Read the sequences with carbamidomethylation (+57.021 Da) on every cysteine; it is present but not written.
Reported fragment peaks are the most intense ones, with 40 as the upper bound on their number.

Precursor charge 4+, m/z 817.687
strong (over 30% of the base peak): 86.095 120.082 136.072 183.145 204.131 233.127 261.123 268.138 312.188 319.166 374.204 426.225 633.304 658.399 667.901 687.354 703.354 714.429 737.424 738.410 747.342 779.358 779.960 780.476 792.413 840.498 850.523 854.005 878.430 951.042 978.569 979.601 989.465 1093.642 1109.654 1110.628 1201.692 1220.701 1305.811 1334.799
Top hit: [Gln->pyro-Glu]-QRLLGWIQNKIPYLPITNFNQNWQDGK
Probability correct: 0.90
Share of listed intensity explained: 38% | Backbone bonds with an ion: 10 of 26 | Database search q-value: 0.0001 | Protein match: Filamin-B (FLNB, O75369) | Precursor neutral mass: 3266.719 Da | Residues whose order the peaks leave open: Q1-R2, L3-W6, I7-Q8, N9-K10, I11-L14, P15-F19, N20-Q21, W23-Q24, G26-K27
Identified fragments: b14++ = 854.005 | b8 = 978.569 | y8 = 989.465 | imm. L/I = 86.095 | b6 = 737.424 | y5 = 633.304 | imm. F = 120.082 | y3 = 319.166 | b10 = 1220.701 | b11-H2O++ = 658.399 | int(PITNFN) = 687.354 | y2 = 204.131 | y6 = 747.342 | b2 = 268.138

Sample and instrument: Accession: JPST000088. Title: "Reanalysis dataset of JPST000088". The sample is from Homo sapiens. Human dermal fibroblast proteome digested, analysed without prefractionation on a two-meter-long monolithic silica C18 capillary column coupled to a TripleTOF 5600; searched with ProteinPilot, X!Tandem and Comet at 1% FDR. The protease here was trypsin. Tandem mass spectra were obtained on TripleTOF 5600.